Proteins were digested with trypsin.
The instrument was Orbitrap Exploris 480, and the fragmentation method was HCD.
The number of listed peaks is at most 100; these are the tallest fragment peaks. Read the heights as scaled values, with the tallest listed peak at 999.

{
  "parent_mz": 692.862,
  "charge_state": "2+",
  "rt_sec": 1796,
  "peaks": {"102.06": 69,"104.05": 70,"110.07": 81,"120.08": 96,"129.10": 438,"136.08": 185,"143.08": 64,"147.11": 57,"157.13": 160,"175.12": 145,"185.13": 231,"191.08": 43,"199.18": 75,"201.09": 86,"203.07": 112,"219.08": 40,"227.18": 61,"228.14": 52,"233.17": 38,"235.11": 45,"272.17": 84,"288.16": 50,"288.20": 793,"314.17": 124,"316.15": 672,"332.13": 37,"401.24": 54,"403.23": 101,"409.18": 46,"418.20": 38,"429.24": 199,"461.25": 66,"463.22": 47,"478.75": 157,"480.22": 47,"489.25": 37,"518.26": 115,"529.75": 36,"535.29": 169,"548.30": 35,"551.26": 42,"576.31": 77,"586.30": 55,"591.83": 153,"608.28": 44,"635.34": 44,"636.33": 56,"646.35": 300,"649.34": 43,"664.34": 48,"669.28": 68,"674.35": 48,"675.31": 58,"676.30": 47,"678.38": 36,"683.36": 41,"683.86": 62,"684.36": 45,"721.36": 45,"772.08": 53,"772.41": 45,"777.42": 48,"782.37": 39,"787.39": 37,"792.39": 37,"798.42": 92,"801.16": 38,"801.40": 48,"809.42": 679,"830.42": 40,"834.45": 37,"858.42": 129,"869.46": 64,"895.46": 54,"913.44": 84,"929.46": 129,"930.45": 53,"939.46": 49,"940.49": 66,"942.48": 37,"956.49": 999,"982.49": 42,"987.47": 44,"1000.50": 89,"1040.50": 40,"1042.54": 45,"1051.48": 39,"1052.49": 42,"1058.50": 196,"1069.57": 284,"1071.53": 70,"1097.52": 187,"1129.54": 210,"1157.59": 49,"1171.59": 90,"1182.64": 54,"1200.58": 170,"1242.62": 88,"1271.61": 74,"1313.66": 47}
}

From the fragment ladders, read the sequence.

With m/z 692.862 and charge 2+, the precursor has a neutral mass of 1383.709 Da.

y-ion ladder, read starting at the C-terminus, from H2O plus a proton (19.018):
y1 175.12: +156.10 = R
y2 288.20: +113.08 = L/I
y3 403.23: +115.03 = D
y4 518.26: +115.03 = D
y5 646.35: +128.09 = K
y6 809.42: +163.07 = Y
y7 956.49: +147.07 = F
y8 1069.57: +113.08 = L/I
Mass difference, last y ion to MH+: 315.15 = an unresolved gap

b series, N-terminal end first, starting from the mass of a proton (1.007):
b2 203.07: +202.06 = possibly A + M, or C + V, or D + S
b3 316.15: +113.08 = L/I
b4 429.24: +113.09 = L/I
b5 576.31: +147.07 = F
b(n) 982.49: +406.18 = an unresolved gap
b(n) 1097.52: +115.03 = D
What remains between the final b ion and the whole peptide (MH+, less water)? 269.19 = possibly L/I + R

Result: (202.06 Da)LLFYKDDLR, incomplete where a mass is shown. Each L may be isoleucine.

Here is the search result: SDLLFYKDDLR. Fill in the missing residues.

- SD: calculated 202.059, observed 202.06
Whole peptide: calculated 1383.703 Da, measured 1383.709.

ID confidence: confident
Peak identities: 120.08 [immonium F]; 136.08 [immonium Y]; 175.12 [y1]; 199.18 [internal LL-CO]; 203.07 [b2]; 227.18 [internal LL]; 288.16 [a3]; 288.20 [y2]; 316.15 [b3]; 403.23 [y3]; 429.24 [b4]; 478.75 [y7++]; 518.26 [y4]; 535.29 [y8++]; 548.30 [a5]; 576.31 [b5]; 591.83 [y9++]; 646.35 [y5]; 649.34 [y10++]; 721.36 [b6-H2O]; 792.39 [y6-NH3]; 809.42 [y6]; 939.46 [y7-NH3]; 956.49 [y7]; 982.49 [b8]; 1069.57 [y8]; 1097.52 [b9]